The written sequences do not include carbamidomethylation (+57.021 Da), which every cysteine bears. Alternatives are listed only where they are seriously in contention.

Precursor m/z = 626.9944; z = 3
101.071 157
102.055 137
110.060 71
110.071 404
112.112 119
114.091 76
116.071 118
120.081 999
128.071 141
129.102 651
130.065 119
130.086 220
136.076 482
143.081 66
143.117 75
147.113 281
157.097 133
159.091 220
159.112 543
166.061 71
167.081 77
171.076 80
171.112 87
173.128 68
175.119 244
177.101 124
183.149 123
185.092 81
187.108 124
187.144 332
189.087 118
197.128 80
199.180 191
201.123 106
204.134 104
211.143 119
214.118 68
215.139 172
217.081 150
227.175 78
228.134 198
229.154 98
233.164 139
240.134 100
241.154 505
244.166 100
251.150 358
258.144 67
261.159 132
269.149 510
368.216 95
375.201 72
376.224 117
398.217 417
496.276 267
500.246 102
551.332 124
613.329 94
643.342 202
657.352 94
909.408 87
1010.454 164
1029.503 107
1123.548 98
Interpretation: [+26.0157]-LEVQFIITGTNHHSEK, good, 90%
PTMs: an acetaldehyde adduct on the N-terminus
Calculated mass: 1877.9636 Da
Share of listed intensity explained: 43%
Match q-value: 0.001
Peak assignments: 120.081 -> F immonium, 129.102 -> y1-H2O, 269.149 -> b2, 241.154 -> a2, 110.071 -> H immonium, 147.113 -> y1, 496.276 -> b4, 130.086 -> y1-NH3, 643.342 -> b5, 1010.454 -> y9, 101.071 -> Q immonium, 102.055 -> E immonium, 112.112 -> a1, 500.246 -> y4, 1123.548 -> y10, 368.216 -> b3, 909.408 -> y8, 375.201 -> VQF internal, 258.144 -> y2-H2O

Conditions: Sample origin: Homo sapiens. Pull-down proteins separated by gel; bands excised and in-gel digested; nanoLC (Easy nLC 1000) coupled to Q Exactive, data-dependent acquisition, MS1 resolution 70,000, m/z 300–1600. The proteins were cleaved with trypsin. The instrument was Q Exactive, and the fragmentation method was HCD.